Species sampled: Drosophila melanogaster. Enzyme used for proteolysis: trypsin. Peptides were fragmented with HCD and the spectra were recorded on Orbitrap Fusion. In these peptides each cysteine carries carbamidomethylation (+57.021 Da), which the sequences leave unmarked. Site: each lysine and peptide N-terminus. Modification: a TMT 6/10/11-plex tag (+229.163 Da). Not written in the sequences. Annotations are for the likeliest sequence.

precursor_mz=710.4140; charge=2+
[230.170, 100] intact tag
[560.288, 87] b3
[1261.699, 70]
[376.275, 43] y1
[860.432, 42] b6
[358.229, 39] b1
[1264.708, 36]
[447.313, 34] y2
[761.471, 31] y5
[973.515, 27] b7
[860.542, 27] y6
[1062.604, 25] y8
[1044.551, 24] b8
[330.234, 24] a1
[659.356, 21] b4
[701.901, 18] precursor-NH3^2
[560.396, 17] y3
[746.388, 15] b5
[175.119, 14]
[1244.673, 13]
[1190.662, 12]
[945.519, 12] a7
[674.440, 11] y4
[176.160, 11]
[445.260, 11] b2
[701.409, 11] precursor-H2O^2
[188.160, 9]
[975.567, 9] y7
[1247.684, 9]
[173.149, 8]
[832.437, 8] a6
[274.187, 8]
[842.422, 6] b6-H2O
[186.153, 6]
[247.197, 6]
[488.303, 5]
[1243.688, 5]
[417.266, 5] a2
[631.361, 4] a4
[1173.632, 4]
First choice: QSDVSNLAK - 99%
PTMs: only the fixed ones; Formula: C55[13C]8H108N14[15N]2O20; Monoisotopic mass: 1418.8135 Da; Error: -0.0 ppm; Intensity explained: 75%; Bond coverage: 8 of 8; Neutral mass: 1418.813 Da; Stretches of unproven order: none